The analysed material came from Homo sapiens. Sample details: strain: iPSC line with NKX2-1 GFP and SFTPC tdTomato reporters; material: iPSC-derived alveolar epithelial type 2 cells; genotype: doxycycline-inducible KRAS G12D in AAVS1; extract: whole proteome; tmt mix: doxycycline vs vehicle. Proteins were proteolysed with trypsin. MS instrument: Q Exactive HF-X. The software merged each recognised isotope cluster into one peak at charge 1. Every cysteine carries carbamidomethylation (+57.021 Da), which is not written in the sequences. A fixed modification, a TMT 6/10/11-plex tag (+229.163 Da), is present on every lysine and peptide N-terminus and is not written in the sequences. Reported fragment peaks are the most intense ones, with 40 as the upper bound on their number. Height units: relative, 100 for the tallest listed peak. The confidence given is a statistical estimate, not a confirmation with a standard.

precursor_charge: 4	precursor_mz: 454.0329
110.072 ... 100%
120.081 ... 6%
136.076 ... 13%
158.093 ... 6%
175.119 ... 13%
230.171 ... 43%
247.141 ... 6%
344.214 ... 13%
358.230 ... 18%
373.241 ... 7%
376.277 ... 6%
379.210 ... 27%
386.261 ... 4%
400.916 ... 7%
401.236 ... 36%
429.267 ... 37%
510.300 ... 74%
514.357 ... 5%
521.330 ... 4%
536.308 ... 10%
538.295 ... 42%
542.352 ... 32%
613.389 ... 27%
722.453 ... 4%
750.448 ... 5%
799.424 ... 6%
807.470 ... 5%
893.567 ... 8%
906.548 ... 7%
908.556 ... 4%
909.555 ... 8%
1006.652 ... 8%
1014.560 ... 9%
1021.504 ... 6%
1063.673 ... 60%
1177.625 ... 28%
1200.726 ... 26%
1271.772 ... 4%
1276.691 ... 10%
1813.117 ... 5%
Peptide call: QALAHGLKCK
How sure: confident
Monoisotopic mass: 1812.1012 Da; Precursor error: +0.7 ppm; Share of listed intensity explained: 59%; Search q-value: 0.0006; Protein: Aconitate hydratase, mitochondrial (ACO2, Q99798); Residues: 402-411; Taxon: Homo sapiens; Precursor neutral mass: 1812.102 Da
Interpreted peaks: {"110.072": "H immonium", "230.171": "tag ion", "358.230": "b1", "376.277": "y1", "379.210": "internal LAHG", "400.916": "y6+++", "429.267": "b2", "514.357": "a3", "536.308": "y2", "542.352": "b3", "613.389": "b4", "722.453": "a5", "750.448": "b5", "807.470": "b6", "893.567": "y3", "1006.652": "y4", "1063.673": "y5", "1200.726": "y6", "1271.772": "y7", "1813.117": "p"}